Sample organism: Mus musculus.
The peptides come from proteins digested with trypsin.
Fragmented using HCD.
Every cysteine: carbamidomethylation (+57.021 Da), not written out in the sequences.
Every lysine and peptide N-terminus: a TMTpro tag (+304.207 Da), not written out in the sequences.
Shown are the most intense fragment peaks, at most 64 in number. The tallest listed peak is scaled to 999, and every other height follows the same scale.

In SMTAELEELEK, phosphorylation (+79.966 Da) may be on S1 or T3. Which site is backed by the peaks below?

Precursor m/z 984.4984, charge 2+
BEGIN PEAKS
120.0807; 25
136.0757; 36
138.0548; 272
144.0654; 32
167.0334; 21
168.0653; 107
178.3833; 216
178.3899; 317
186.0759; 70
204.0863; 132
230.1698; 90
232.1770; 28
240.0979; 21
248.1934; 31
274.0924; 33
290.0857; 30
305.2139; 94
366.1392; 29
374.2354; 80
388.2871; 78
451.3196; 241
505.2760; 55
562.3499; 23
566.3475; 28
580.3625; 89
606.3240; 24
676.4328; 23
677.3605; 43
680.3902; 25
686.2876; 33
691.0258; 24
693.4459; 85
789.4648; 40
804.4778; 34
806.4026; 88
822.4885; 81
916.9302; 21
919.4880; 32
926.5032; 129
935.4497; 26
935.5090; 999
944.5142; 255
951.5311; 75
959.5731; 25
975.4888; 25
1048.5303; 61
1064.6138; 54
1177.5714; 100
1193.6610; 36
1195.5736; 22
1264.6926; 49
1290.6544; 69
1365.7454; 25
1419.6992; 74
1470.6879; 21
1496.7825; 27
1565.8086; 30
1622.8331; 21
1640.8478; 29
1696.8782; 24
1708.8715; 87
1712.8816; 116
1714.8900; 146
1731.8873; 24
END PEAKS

So it is S1: S[Phospho]MTAELEELEK. For y9 at 1365.7454 and y10 at 1496.7825, S1 gives a match and placement on T3 gives none.

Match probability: 0.99
Labelled peaks:
y1 +K 451.3196
y2 +E 580.3625
y3 +L 693.4459
y4 +E 822.4885
y5 +E 951.5311
y6 +L 1064.6138
y7 +E 1193.6610
y8 +A 1264.6926
y9 +T 1365.7454
y10 +M 1496.7825
y2-H2O 562.3499
y4-H2O 804.4778
b2-H3PO4 505.2760
b3-H3PO4 606.3240
b3-H2O 686.2876
b4-H3PO4 677.3605
b5-H3PO4 806.4026
b6-H3PO4 919.4880
b7-H3PO4 1048.5303
b8-H3PO4 1177.5714
b9-H3PO4 1290.6544
b10-H3PO4 1419.6992
prec-H3PO4²⁺ 935.5090
prec-H2O²⁺ 975.4888
intact tag 305.2139